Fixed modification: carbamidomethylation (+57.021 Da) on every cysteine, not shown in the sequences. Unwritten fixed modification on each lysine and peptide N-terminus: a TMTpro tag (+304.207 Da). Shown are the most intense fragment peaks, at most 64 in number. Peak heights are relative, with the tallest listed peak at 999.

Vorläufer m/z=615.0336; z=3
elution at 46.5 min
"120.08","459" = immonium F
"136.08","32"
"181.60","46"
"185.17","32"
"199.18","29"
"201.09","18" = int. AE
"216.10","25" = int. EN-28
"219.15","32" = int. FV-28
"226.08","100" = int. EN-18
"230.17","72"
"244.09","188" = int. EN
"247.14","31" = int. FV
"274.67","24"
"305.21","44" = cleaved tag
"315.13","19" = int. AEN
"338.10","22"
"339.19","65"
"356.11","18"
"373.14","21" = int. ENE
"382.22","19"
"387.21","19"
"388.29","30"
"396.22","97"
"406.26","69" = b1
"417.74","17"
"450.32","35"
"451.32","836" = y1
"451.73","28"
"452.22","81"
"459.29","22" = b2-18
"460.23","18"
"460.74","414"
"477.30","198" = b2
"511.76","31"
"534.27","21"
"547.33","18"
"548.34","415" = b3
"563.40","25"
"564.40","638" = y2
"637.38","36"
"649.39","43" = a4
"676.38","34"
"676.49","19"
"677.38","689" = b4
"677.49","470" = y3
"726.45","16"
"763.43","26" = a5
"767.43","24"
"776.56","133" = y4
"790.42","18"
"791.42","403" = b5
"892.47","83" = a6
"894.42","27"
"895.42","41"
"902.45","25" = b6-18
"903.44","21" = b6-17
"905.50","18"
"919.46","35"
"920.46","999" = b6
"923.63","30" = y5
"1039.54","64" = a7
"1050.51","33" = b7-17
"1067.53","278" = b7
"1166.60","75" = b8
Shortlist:
1. TAAENEFVLLK (prob. 0.99)
Chemical formula: C72[13C]14H141N15[15N]4O24; Calculated monoisotopic mass: 1842.0748 Da; Precursor error: +2.3 ppm; Intensity explained: 82%; Backbone bonds with an ion: 10 of 10; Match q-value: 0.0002; Observed mass: 1842.079 Da

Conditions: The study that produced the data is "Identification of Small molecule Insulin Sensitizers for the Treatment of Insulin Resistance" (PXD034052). Taxon: Mus musculus. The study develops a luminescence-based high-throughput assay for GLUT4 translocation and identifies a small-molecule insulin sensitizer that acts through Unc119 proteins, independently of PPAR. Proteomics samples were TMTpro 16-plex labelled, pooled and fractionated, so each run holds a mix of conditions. Recorded for this sample: multiplex: pooled TMTpro-16plex channels of mixed experimental conditions. Proteins were cut into peptides with trypsin. Data were collected with HCD fragmentation on Orbitrap Eclipse.